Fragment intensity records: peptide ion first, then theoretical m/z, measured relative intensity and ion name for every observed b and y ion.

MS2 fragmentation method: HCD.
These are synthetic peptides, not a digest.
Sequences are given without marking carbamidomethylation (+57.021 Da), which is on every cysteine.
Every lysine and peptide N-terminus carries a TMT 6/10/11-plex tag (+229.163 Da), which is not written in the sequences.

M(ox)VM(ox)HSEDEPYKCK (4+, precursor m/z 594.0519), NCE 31
577.3438 [100] (y5++)
807.4159 [77] (y9++)
763.8999 [63] (y8++)
699.3786 [53] (y7++)
641.8651 [40] (y6++)
380.6878 [23] (b4++)
424.2038 [20] (b5++)
546.2386 [17] (b7++)
610.7599 [17] (b8++)
623.3094 [13] (b3)
875.9454 [13] (y10++)
385.2316 [10] (y5+++)
476.2740 [10] (b2)
488.7251 [10] (b6++)
584.2993 [10] (y10+++)
447.2858 [7] (y3++)
528.8174 [7] (y4++)
536.3064 [7] (y2)
376.2757 [3] (y1)
760.3683 [3] (b4)

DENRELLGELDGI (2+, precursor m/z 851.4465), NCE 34
757.3884 [100] (b11++)
643.3329 [37] (b9++)
785.8992 [11] (b12++)
345.1971 [10] (b1)
699.8749 [10] (b10++)
550.3009 [9] (b7++)
474.2397 [6] (b2)
578.8116 [6] (b8++)
493.7589 [5] (b6++)
1357.6958 [5] (y12)
189.1234 [4] (y2)
1285.6586 [4] (b9)
1228.6532 [3] (y11)
132.1019 [2] (y1)
304.1503 [2] (y3)
417.2344 [2] (y4)
588.2827 [2] (b3)
873.4264 [2] (b5)
986.5104 [2] (b6)
1099.5945 [2] (b7)
744.3838 [1] (b4)
958.5092 [1] (y9)
1156.6160 [1] (b8)

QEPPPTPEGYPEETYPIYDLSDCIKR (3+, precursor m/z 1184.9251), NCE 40
487.2714 [100] (b2)
358.2288 [50] (b1)
879.4774 [39] (b6)
805.4916 [38] (y4)
584.3242 [37] (b3)
1120.6346 [34] (y7)
1608.8617 [23] (y11)
403.2494 [17] (y4++)
560.8209 [16] (y7++)
804.9345 [15] (y11++)
175.1190 [13] (y1)
1398.7249 [13] (y9)
1235.6615 [12] (y8)
1007.5505 [10] (y6)
1162.5941 [9] (b9)
1325.6575 [8] (b10)
681.3769 [7] (b4)
920.5185 [6] (y5)
1105.5728 [6] (b8)
1114.5590 [5] (y16++)
1511.8090 [5] (y10)
532.3768 [4] (y2)
618.3344 [3] (y8++)
886.4661 [3] (y12++)
645.4609 [2] (y3)
699.8661 [2] (y9++)
1224.6013 [2] (y18++)
1872.9727 [2] (y13)

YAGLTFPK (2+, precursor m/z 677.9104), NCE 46
473.3285 [100] (y2)
521.2921 [76] (b3)
393.2336 [62] (b1)
634.3762 [43] (b4)
464.2707 [38] (b2)
376.2757 [36] (y1)
735.4238 [22] (b5)
620.3969 [8] (y3)
721.4446 [5] (y4)
882.4922 [2] (b6)
962.5872 [2] (y7)

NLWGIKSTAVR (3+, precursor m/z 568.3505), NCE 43
175.1190 [100] (y1)
344.2131 [82] (b1)
457.2972 [54] (b2)
700.3979 [34] (b4)
680.4191 [28] (y10++)
623.8771 [23] (y9++)
679.9135 [21] (b8++)
629.3896 [18] (b7++)
643.3765 [17] (b3)
585.8736 [16] (b6++)
715.4320 [16] (b9++)
345.2245 [14] (y3)
533.3042 [13] (y5)
813.4821 [12] (b5)
530.8375 [11] (y8++)
1060.6676 [11] (y8)
446.2722 [10] (y4)
764.9662 [10] (b10++)
274.1874 [7] (y2)
445.7847 [5] (y6++)
890.5621 [5] (y6)
1246.7469 [3] (y9)

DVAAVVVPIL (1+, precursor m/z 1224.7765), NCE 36
685.4082 [100] (b5)
586.3398 [98] (b4)
784.4766 [53] (b6)
515.3027 [41] (b3)
444.2656 [20] (b2)
345.1971 [19] (b1)
883.5450 [8] (b7)
342.2387 [2] (y3)

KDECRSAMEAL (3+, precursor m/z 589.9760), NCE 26
351.7312 [100] (b2++)
783.3945 [77] (b9++)
818.9130 [57] (b10++)
132.1019 [48] (y1)
203.1390 [39] (y2)
416.2525 [32] (b3++)
1066.4656 [20] (y9)
718.8732 [18] (b8++)
574.3184 [14] (b5++)
294.2177 [11] (b1++)
937.4230 [7] (y8)
496.2678 [5] (b4++)
653.3529 [5] (b7++)
777.3923 [5] (y7)

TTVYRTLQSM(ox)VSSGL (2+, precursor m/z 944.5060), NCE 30
763.4160 [100] (b11++)
331.2179 [99] (b1)
850.4479 [79] (b13++)
713.8817 [77] (b10++)
806.9319 [75] (b12++)
189.1234 [60] (y2)
363.1874 [60] (y4)
596.8480 [60] (b8++)
531.3340 [55] (b3)
432.2656 [51] (b2)
640.3640 [49] (b9++)
276.1554 [45] (y3)
1192.6887 [45] (b8)
532.8187 [35] (b7++)
694.3973 [30] (b4)
132.1019 [21] (y1)
462.2558 [19] (y5)
1357.6780 [18] (y12)
1064.6301 [15] (b7)
1279.7208 [13] (b9)